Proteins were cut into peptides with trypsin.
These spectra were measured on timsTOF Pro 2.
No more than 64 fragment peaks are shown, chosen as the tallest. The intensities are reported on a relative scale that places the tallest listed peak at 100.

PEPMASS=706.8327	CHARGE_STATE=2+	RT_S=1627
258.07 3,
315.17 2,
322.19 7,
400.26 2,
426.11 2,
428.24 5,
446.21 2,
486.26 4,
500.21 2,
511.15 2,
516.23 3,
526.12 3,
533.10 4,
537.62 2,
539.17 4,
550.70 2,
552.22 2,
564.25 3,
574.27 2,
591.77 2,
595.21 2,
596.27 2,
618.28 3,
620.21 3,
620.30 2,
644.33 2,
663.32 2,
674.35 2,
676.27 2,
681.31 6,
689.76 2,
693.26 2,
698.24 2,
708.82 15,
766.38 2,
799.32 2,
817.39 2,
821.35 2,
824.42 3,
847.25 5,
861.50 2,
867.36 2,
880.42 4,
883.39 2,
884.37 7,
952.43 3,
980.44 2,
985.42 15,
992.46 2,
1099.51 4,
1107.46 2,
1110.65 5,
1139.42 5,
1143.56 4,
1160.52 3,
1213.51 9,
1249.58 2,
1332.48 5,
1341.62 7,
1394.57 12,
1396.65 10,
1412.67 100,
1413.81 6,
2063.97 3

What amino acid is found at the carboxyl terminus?
The residue is arginine (R).

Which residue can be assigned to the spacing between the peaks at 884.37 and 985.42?
The observed gap, 101.05, agrees with the residue mass of threonine (T), 101.05.

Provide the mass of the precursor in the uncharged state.
1411.651 Da = 2 × (m/z − 1.00728).

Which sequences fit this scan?
AKDITSDTSGDFR
Certainty: 0.99

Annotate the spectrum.
315.17 b3 | 322.19 y2 | 400.26 a4 | 428.24 b4 | 564.25 y5-17 | 867.36 y8-17 | 884.37 y8 | 985.42 y9 | 1213.51 y11 | 1341.62 y12